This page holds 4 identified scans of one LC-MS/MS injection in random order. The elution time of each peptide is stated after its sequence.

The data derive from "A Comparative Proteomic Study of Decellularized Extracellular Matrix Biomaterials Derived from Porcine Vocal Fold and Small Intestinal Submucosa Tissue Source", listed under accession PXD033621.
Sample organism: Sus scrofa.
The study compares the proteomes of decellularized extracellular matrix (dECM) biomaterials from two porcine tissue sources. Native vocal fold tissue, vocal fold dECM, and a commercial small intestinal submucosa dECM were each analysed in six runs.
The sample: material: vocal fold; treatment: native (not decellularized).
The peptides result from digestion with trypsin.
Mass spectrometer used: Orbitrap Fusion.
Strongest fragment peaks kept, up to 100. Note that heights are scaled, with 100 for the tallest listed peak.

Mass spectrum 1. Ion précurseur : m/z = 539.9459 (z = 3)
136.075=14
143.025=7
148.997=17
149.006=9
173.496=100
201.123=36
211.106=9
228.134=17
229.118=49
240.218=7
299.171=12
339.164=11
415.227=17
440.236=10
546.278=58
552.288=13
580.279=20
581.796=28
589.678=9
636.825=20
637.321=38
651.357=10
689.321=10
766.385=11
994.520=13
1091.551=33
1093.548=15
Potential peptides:
  VEVQAPDIDVHGPGGK (near certain)
What each peak is: 201.123 -> a2, 211.106 -> b2-H2O, 228.134 -> int VQ, 229.118 -> b2, 299.171 -> int VQA, 415.227 -> y5, 440.236 -> y9++, 546.278 -> y11++, 552.288 -> y6, 581.796 -> y12++, 636.825 -> y13-H2O++, 651.357 -> y7, 766.385 -> y8, 1091.551 -> y11
RT: 46.8 min

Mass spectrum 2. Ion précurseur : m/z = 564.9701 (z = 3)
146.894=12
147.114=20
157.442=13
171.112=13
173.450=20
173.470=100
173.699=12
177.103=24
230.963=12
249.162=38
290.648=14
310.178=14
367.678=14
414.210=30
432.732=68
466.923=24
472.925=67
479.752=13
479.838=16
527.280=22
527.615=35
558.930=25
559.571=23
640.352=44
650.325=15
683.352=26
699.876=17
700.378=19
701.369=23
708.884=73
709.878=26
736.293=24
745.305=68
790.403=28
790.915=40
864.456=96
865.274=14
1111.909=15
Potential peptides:
  IYHSSIKPLEQSYK (near certain)
What each peak is: 147.114 -> y1, 249.162 -> a2, 310.178 -> y2, 414.210 -> b3, 432.732 -> y7++, 472.925 -> y12+++, 527.280 -> y13+++, 527.615 -> y13+++ isotope, 640.352 -> y11++, 683.352 -> b6-H2O, 699.876 -> y12-H2O++, 700.378 -> y12-NH3++, 701.369 -> b6, 708.884 -> y12++, 790.403 -> y13++, 864.456 -> y7
RT: 30.3 min

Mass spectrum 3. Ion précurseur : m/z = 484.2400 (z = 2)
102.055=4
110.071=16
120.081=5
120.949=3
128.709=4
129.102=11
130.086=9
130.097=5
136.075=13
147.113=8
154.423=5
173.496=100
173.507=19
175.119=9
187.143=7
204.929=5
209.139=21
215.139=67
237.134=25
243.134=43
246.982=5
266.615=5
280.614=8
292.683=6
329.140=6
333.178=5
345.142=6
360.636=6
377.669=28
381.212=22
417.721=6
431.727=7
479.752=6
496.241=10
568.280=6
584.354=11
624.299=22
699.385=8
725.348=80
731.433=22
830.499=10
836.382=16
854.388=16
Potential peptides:
  IETGADFSK (near certain)
What each peak is: 102.055 -> imm. E, 120.081 -> imm. F, 129.102 -> y1-H2O, 130.086 -> y1-NH3, 147.113 -> y1, 215.139 -> a2, 243.134 -> b2, 345.142 -> int TGAD, 381.212 -> y3, 496.241 -> y4, 624.299 -> y6, 725.348 -> y7, 836.382 -> y8-H2O, 854.388 -> y8
RT: 25.2 min

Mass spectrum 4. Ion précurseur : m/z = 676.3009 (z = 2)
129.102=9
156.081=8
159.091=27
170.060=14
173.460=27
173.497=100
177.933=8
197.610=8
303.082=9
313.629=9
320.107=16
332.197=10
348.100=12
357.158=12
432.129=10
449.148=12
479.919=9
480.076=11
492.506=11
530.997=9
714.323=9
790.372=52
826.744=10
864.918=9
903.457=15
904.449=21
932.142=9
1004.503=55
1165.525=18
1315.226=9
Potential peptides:
  WC[Carboxymethyl]TISNQEANK (near certain)
What each peak is: 129.102 -> y1-H2O, 159.091 -> imm. W, 320.107 -> a2, 332.197 -> y3, 348.100 -> b2, 449.148 -> b3, 790.372 -> y7, 903.457 -> y8, 1004.503 -> y9, 1165.525 -> y10
RT: 34.2 min